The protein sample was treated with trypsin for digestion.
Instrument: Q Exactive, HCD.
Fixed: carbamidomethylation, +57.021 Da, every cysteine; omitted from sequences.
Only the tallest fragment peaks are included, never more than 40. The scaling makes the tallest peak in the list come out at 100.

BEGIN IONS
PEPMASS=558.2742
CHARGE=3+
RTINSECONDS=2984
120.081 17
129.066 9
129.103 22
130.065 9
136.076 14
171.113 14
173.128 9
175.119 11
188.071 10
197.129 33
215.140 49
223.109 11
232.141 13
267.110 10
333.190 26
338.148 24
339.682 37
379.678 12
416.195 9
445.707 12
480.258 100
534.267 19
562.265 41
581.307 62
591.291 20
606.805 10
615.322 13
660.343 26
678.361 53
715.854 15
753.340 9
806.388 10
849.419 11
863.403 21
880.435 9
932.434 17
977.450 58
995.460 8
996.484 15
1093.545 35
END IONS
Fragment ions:
120.081  immonium F
175.119  y1
215.140  a2
232.141  y2
267.110  int(EH)
333.190  y3
338.148  int(AEH)
339.682  y6++
416.195  int(PFGN)
480.258  y4
562.265  b5-H2O
581.307  y5
606.805  y11-H2O++
660.343  y6-H2O
678.361  y6
715.854  y13++
806.388  b7-H2O
849.419  y8
863.403  b8-H2O
977.450  b9-H2O
995.460  b9
996.484  y9
1093.545  y10
Sequences that fit:
  EIAEHPFGNPTFTGR [confident]
Chemical formula: C75H109N21O23; Theoretical neutral mass: 1671.8005 Da; Precursor mass error: +0.2 ppm; Share of listed intensity explained: 73%; Backbone bonds with an ion: 10 of 14; Neutral mass: 1671.801 Da